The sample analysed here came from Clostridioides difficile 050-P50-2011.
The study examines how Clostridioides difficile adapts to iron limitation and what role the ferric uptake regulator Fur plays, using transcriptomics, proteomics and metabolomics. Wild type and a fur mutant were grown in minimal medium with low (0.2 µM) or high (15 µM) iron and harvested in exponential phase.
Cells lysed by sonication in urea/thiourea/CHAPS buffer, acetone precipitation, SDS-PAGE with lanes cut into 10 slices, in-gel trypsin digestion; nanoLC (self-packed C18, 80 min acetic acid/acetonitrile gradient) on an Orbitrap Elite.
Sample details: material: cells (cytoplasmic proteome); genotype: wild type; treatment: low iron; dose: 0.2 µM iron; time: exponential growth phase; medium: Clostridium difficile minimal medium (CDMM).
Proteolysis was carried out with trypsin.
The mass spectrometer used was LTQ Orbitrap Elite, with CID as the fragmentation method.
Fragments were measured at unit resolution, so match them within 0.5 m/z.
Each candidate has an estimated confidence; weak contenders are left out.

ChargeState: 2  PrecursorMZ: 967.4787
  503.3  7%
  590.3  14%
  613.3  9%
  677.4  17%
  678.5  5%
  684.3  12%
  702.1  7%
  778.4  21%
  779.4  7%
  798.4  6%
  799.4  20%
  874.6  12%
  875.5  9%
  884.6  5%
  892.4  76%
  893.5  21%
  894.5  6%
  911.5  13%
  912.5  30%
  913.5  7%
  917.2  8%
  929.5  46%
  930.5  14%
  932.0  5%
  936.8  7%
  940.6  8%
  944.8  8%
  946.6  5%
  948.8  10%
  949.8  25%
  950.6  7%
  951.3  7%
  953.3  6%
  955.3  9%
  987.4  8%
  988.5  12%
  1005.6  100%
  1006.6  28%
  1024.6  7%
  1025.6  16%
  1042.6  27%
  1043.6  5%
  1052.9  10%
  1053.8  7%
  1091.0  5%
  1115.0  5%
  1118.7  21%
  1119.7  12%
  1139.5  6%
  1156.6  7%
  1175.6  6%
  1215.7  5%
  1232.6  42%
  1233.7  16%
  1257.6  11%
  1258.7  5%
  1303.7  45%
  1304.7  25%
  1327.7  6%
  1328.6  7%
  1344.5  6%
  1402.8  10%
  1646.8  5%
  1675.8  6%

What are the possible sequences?
TWDEVANIINTSSGGELK
Estimated confidence: confident, 99%

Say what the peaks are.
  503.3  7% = y5
  590.3  14% = y6
  613.3  9% = b5-H2O
  677.4  17% = y7
  678.5  5% = y7 M+1
  684.3  12% = b6-H2O
  702.1  7% = y14++
  778.4  21% = y8
  779.4  7% = y8 M+1
  798.4  6% = b7-H2O
  799.4  20% = b7-NH3
  874.6  12% = ?
  875.5  9% = ?
  884.6  5% = ?
  892.4  76% = y9
  893.5  21% = y9 M+1
  894.5  6% = ?
  911.5  13% = b8-H2O
  912.5  30% = b8-NH3
  913.5  7% = b8-NH3 M+1
  917.2  8% = y17++
  929.5  46% = b8
  930.5  14% = b8 M+1
  932.0  5% = ?
  936.8  7% = ?
  940.6  8% = ?
  944.8  8% = ?
  946.6  5% = ?
  948.8  10% = ?
  949.8  25% = ?
  950.6  7% = ?
  951.3  7% = ?
  953.3  6% = ?
  955.3  9% = ?
  987.4  8% = ?
  988.5  12% = y10-NH3
  1005.6  100% = y10
  1006.6  28% = y10 M+1
  1024.6  7% = b9-H2O
  1025.6  16% = b9-NH3
  1042.6  27% = b9
  1043.6  5% = b9 M+1
  1052.9  10% = ?
  1053.8  7% = ?
  1091.0  5% = ?
  1115.0  5% = ?
  1118.7  21% = y11
  1119.7  12% = y11 M+1
  1139.5  6% = b10-NH3
  1156.6  7% = b10
  1175.6  6% = ?
  1215.7  5% = y12-NH3
  1232.6  42% = y12
  1233.7  16% = y12 M+1
  1257.6  11% = b11
  1258.7  5% = b11 M+1
  1303.7  45% = y13
  1304.7  25% = y13 M+1
  1327.7  6% = b12-NH3
  1328.6  7% = ?
  1344.5  6% = ?
  1402.8  10% = y14
  1646.8  5% = ?
  1675.8  6% = ?